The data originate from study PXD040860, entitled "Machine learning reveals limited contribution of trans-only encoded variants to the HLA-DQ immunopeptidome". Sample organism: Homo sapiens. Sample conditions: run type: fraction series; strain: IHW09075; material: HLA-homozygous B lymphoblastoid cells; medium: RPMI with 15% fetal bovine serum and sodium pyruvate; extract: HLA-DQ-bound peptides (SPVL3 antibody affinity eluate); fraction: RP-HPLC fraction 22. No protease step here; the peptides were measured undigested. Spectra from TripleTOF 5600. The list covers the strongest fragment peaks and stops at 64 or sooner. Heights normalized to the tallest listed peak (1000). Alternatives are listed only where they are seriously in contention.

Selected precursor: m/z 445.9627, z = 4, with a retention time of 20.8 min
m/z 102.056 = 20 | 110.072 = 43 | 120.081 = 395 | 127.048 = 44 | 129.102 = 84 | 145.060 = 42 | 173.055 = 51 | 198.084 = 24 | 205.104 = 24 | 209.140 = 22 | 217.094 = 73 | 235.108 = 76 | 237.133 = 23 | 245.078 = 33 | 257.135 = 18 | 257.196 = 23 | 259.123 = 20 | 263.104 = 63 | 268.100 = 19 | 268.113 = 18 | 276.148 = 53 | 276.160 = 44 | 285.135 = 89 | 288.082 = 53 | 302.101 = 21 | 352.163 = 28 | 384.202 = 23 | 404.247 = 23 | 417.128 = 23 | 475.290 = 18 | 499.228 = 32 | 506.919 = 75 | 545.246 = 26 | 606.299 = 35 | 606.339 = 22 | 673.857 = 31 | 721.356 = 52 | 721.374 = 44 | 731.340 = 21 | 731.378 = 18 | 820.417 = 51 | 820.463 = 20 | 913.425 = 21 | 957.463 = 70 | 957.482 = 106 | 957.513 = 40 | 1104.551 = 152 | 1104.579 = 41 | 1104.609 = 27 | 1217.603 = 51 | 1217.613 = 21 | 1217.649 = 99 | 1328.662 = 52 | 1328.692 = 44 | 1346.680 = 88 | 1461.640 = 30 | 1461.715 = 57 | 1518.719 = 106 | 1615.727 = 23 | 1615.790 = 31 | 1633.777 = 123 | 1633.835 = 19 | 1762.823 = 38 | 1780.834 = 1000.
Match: FDGDEIFHVDMAKKE (confident, 99%)
Modifications: none; Theoretical neutral mass: 1779.8138 Da; Mass error: +4.4 ppm; Bond coverage: 13 of 14; Protein match: HLA class II histocompatibility antigen, DR alpha chain (HLA-DRA, P01903); Residues: 51-65; Taxon: Homo sapiens; Observed mass: 1779.822 Da
Fragment annotation:
m/z 102.056 = 20 (immonium E) | 110.072 = 43 (immonium H) | 120.081 = 395 (immonium F) | 127.048 = 44 (unassigned) | 129.102 = 84 (unassigned) | 145.060 = 42 (internal DG-CO) | 173.055 = 51 (internal DG) | 198.084 = 24 (unassigned) | 205.104 = 24 (unassigned) | 209.140 = 22 (internal HV-CO) | 217.094 = 73 (unassigned) | 235.108 = 76 (a2) | 237.133 = 23 (internal HV) | 245.078 = 33 (internal DE) | 257.135 = 18 (unassigned) | 257.196 = 23 (internal KK) | 259.123 = 20 (y2-NH3) | 263.104 = 63 (b2) | 268.100 = 19 (unassigned) | 268.113 = 18 (unassigned) | 276.148 = 53 (unassigned) | 276.160 = 44 (y2) | 285.135 = 89 (internal FH) | 288.082 = 53 (internal DGD) | 302.101 = 21 (internal GDE) | 352.163 = 28 (y6-H2O++) | 384.202 = 23 (internal FHV) | 404.247 = 23 (y3) | 417.128 = 23 (b4-H2O) | 475.290 = 18 (y4) | 499.228 = 32 (internal FHVD) | 506.919 = 75 (y13+++) | 545.246 = 26 (b14+++) | 606.299 = 35 (unassigned) | 606.339 = 22 (y5) | 673.857 = 31 (y11++) | 721.356 = 52 (y6) | 721.374 = 44 (unassigned) | 731.340 = 21 (y12++) | 731.378 = 18 (unassigned) | 820.417 = 51 (y7) | 820.463 = 20 (unassigned) | 913.425 = 21 (unassigned) | 957.463 = 70 (unassigned) | 957.482 = 106 (y8) | 957.513 = 40 (unassigned) | 1104.551 = 152 (y9) | 1104.579 = 41 (unassigned) | 1104.609 = 27 (unassigned) | 1217.603 = 51 (unassigned) | 1217.613 = 21 (unassigned) | 1217.649 = 99 (y10) | 1328.662 = 52 (y11-H2O) | 1328.692 = 44 (unassigned) | 1346.680 = 88 (y11) | 1461.640 = 30 (unassigned) | 1461.715 = 57 (y12) | 1518.719 = 106 (y13) | 1615.727 = 23 (b14-H2O) | 1615.790 = 31 (unassigned) | 1633.777 = 123 (b14) | 1633.835 = 19 (unassigned) | 1762.823 = 38 (unassigned) | 1780.834 = 1000 (p).